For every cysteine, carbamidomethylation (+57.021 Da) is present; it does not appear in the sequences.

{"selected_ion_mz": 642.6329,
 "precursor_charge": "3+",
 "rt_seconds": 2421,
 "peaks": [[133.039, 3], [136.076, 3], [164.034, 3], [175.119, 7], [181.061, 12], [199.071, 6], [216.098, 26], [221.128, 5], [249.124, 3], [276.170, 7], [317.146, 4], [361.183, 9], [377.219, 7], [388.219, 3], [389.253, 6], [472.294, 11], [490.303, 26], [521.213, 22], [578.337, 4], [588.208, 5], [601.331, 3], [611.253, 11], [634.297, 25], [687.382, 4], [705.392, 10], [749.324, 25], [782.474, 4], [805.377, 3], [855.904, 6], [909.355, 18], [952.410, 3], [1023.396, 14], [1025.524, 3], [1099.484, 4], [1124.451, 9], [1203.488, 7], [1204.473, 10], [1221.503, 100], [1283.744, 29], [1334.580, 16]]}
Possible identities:
  SQTFKIPTNCDLCGER (confidence 99%)
Chemical formula: C79H128N24O28S2 | Precursor error: -0.1 ppm | Explained intensity: 82% | Bonds covered: 12 of 15 | Protein: Protein BZZ1 (SMACR_03228, A0A8S8ZU97) | Protein positions: 411-426 | Taxon: Sordaria macrospora | Neutral mass: 1924.877 Da
Annotated peaks:
175.119,y1
199.071,b2-NH3
216.098,b2
221.128,internal TF-CO
249.124,internal TF
276.170,internal FK
317.146,b3
361.183,y3
377.219,internal TFK
389.253,internal FKI
490.303,internal TFKI
521.213,y4
588.208,internal PTNCD
611.253,y10^2+
634.297,y5
687.382,b6-H2O
705.392,b6
749.324,y6
805.377,y13^2+
855.904,y14^2+
909.355,y7
1023.396,y8
1124.451,y9
1203.488,y10-H2O
1204.473,y10-NH3
1221.503,y10
1334.580,y11

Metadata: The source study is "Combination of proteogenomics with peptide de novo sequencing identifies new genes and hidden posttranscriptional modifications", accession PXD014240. The sample was sourced from Sordaria macrospora. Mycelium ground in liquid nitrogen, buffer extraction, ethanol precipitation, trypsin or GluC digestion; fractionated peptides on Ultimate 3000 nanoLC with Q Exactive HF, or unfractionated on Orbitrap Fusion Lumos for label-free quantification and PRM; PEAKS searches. The sample: strain: R19027 (wild type); genotype: wild type; genome: PRJNA391581; material: mycelium; time: 7 days; medium: BMM liquid medium; method: trypsin digestion, pH 8. Proteins were proteolysed with trypsin.